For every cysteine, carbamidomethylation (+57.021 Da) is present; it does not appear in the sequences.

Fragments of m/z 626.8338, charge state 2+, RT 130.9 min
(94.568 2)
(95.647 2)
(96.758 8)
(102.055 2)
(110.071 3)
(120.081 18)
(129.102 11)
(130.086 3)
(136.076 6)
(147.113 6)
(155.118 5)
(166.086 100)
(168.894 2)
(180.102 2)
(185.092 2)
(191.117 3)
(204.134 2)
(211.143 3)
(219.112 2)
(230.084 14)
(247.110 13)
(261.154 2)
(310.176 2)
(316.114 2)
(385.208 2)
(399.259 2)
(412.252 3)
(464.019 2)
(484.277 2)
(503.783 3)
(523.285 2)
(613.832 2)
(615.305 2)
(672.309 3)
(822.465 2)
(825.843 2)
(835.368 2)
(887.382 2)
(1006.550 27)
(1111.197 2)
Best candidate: VM(ox)PSTVVNVYK (99%)
Modified residues: oxidation on M2
Molecular formula: C56H93N13O17S
Calculated mass: 1251.6533 Da
Precursor error: -0.2 ppm
Cleavages seen: 5 of 10
Protein match: Beta-hexosaminidase (TRIADDRAFT_30868, B3S8D4)
Position in protein: 382-392
Peaks accounted for:
129.102 y1-H2O
130.086 y1-NH3
136.076 imm. Y
147.113 y1
219.112 a2
247.110 b2
310.176 y2
385.208 internal-PSTV
412.252 internal-VVNV
484.277 internal-PSTVV
503.783 y9 2+
523.285 y4
822.465 y7
1006.550 y9

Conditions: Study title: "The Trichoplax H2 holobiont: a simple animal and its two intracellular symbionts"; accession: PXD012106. The sample is from Trichoplax sp. H2. Sample details: material: whole animals. The proteins had been digested by trypsin. The mass spectrometer used was Q Exactive, with HCD as the fragmentation method.